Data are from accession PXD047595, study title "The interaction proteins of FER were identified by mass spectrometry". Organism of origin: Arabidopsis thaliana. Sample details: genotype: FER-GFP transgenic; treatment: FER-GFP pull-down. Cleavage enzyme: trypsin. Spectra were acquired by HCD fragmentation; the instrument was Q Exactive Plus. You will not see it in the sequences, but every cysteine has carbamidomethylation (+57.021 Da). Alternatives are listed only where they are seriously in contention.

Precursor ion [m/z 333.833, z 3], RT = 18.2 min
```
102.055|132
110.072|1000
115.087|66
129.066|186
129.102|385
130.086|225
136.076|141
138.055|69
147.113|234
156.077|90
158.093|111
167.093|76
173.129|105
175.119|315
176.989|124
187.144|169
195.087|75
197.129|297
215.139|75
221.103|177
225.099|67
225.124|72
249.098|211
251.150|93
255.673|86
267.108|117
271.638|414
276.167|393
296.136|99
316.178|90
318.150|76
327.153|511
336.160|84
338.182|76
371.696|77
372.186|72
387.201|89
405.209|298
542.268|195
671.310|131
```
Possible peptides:
  NTIEHETR: 0.99
PTMs: none
Calculated mass: 998.4781 Da
Explained intensity: 62%
Bond coverage: 5 of 7
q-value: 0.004
Source protein: Peptidyl-prolyl cis-trans isomerase CYP21-4 (CYP21-4, Q9C835)
Protein positions: 54-61
Organism: Arabidopsis thaliana
Residues whose order the peaks leave open: N1-I3
Annotation: imm. E at 102.055 | imm. H at 110.072 | y1-NH3 at 158.093 | y1 at 175.119 | int TI-CO at 187.144 | int TI-H2O at 197.129 | int TI at 215.139 | int EH-H2O at 249.098 | int EH at 267.108 | y4++ at 271.638 | y2 at 276.167 | y5-H2O++ at 327.153 | y5++ at 336.160 | y3-H2O at 387.201 | y3 at 405.209 | y4 at 542.268 | y5 at 671.310